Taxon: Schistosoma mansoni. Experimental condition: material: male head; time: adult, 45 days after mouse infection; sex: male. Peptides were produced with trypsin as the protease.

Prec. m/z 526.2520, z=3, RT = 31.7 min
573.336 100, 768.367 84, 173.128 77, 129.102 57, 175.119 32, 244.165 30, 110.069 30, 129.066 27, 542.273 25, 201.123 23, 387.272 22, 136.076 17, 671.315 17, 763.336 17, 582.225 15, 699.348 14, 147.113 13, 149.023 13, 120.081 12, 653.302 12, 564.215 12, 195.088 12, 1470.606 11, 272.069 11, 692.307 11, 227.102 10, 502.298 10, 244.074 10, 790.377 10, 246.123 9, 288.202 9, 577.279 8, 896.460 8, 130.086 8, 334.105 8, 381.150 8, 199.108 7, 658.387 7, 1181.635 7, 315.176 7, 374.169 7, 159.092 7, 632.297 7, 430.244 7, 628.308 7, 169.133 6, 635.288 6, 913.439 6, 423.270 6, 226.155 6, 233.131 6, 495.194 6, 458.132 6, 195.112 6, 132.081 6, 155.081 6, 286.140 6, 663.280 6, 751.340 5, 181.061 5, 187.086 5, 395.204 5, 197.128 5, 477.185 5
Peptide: HGADGGSVKPEFYGR
Assignment confidence: 0.90
Theoretical neutral mass: 1575.7430 Da; Precursor mass error: -5.6 ppm; Explained intensity: 33%; Bond coverage: 10 of 14; Order not shown by the fragments: H1-G2, A3-D4, Y13-G14
Peaks accounted for:
110.069 Imm-H
120.081 Imm-F
136.076 Imm-Y
175.119 y1
195.088 b2
374.169 internal PEF
381.150 b4
395.204 y3
477.185 b6-H2O
495.194 b6
542.273 y4
564.215 b7-H2O
582.225 b7
653.302 y5-H2O
663.280 b8-H2O
671.315 y5
751.340 y6-NH3
768.367 y6
896.460 y7